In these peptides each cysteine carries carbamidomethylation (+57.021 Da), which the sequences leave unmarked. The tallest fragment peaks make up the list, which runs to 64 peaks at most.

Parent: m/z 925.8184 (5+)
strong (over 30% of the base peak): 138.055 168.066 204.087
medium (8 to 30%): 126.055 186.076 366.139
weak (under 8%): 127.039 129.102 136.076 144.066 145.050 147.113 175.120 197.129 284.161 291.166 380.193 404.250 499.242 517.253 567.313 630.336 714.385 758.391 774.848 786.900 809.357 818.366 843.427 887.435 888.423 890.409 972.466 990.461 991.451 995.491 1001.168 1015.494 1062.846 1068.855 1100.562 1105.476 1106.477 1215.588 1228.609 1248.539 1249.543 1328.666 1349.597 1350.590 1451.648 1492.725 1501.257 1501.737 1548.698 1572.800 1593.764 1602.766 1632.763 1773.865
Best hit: ELHHLQEQN(+1622.58)VSNPFLDKEEFYIGSK with an M+1 precursor - 90%
Mods: an N-glycan of composition HexNAc4Hex5 on N9
Calculated monoisotopic mass: 4623.0434 Da
Neutral mass: 4624.056 Da (M+1 peak)
Annotated peaks:
mz,ion
129.102,y1-H2O
136.076,Y immonium
138.055,oxonium HexNAc fragment
144.066,oxonium HexNAc fragment
147.113,y1
168.066,oxonium HexNAc-2H2O
186.076,oxonium HexNAc-H2O
204.087,oxonium HexNAc
284.161,y5²⁺
291.166,y3
366.139,oxonium HexHexNAc
380.193,b3
404.250,y4
499.242,b4-H2O
517.253,b4
567.313,y5
630.336,b5
714.385,y6
758.391,b6
786.900,y13²⁺
843.427,y7
887.435,b7
972.466,y8
1001.168,Y0³⁺
1015.494,b8
1068.855,Y1³⁺
1100.562,y9
1215.588,y10
1228.609,b10
1328.666,y11
1572.800,y13
1602.766,Y1²⁺
1773.865,y15

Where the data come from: Digested with trypsin. MS instrument: Q Exactive.